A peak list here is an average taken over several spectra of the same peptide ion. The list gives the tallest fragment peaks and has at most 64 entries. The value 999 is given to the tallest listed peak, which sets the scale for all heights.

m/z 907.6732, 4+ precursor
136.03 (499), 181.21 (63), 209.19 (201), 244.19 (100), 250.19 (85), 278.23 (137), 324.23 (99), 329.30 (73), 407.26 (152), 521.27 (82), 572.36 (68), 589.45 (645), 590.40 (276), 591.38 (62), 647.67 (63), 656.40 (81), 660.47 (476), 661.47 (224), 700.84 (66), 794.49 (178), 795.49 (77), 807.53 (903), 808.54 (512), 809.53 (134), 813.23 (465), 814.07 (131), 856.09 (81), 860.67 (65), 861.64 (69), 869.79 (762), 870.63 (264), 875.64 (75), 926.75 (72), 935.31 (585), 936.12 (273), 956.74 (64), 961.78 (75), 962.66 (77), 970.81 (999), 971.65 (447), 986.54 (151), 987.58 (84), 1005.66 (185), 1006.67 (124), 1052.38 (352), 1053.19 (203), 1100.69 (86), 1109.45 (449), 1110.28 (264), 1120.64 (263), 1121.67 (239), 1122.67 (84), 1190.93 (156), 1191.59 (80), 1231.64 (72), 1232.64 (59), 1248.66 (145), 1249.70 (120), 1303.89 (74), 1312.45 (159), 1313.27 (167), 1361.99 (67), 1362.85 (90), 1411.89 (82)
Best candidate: AHDANFSSRPPNSGGELMAYNYQDVVFAPYGPR, probability 99%
Elemental formula: C161H231N45O50S
Bonds covered: 18 of 32
Annotated peaks:
| m/z | ion |
|---|---|
| 329.30 | y3+ |
| 589.45 | y5+ |
| 660.47 | y6+ |
| 807.53 | y7+ |
| 1005.66 | y9+ |
| 1120.64 | y10+ |
| 1248.66 | y11+ |
| 1411.89 | y12+ |
| 209.19 | b2+ |
| 324.23 | b3+ |
| 656.40 | b6+ |
| 986.54 | b9+ |
| 813.23 | b16++ |
| 869.79 | b17++ |
| 935.31 | b18++ |
| 970.81 | b19++ |
| 1052.38 | b20++ |
| 1109.45 | b21++ |
| 1190.93 | b22++ |
| 794.49 | b22+++ |
| 1312.45 | b24++ |
| 1361.99 | b25++ |
| 572.36 | y5-NH3+ |
| 1231.64 | y11-NH3+ |
| 860.67 | b17-H2O++ |
| 181.21 | a2+ |
| 136.03 | Y immonium |
| 590.40 | y5+ iso1 |
| 661.47 | y6+ iso1 |
| 808.54 | y7+ iso1 |
| 987.58 | b9+ iso1 |
| 1006.67 | y9+ iso1 |
| 1232.64 | y11-NH3+ iso1 |
| 1249.70 | y11+ iso1 |

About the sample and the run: The analysed material came from Zea mays. Fragmentation was carried out by HCD. Fragment m/z values are accurate only to about 0.5.